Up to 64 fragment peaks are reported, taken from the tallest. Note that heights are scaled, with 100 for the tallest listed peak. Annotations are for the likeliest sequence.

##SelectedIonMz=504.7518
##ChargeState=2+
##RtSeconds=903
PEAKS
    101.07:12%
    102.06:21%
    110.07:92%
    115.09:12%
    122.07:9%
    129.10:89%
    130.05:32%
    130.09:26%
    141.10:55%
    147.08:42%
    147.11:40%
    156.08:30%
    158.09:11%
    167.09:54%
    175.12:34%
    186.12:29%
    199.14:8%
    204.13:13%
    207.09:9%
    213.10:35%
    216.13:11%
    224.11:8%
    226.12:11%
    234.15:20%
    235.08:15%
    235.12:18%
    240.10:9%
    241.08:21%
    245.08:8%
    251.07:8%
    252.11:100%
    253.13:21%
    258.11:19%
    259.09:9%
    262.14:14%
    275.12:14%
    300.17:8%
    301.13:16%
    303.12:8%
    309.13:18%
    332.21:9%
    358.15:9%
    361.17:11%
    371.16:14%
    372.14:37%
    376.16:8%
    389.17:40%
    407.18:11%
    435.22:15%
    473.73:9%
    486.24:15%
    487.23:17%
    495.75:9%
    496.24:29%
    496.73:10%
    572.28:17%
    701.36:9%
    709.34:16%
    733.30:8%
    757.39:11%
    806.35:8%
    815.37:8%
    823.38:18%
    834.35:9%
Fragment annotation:
- Imm-H, 110.07
- y1-18, 129.10
- y1-17, 130.09
- y1, 147.11
- b2, 186.12
- y2-18, 216.13
- y2, 234.15
- b3, 300.17
- int. NHH, 389.17
- y4, 435.22
- precursor-18(2+), 495.75
- precursor-17(2+), 496.24
- y5, 572.28
- y6, 709.34
- y7-17, 806.35
- y7, 823.38
Candidate sequences:
1. GKNHHNSSK (99%)
Molecular formula: C40H65N17O14; Calculated mass: 1007.4897 Da; Backbone bonds with an ion: 6 of 8; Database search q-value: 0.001; Protein match: Filaggrin (FLG, P20930); Specificity: one end was not made by the enzyme; Residues the ladder does not order: G1-K2, N6-S7

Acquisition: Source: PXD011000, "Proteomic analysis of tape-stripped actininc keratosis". The sample comes from Homo sapiens. The sample: material: skin stratum corneum (tape strip); clinical group: actinic keratosis lesion. Proteins were proteolysed with trypsin. The peptide ions were fragmented by HCD; the mass spectrometer was Q Exactive.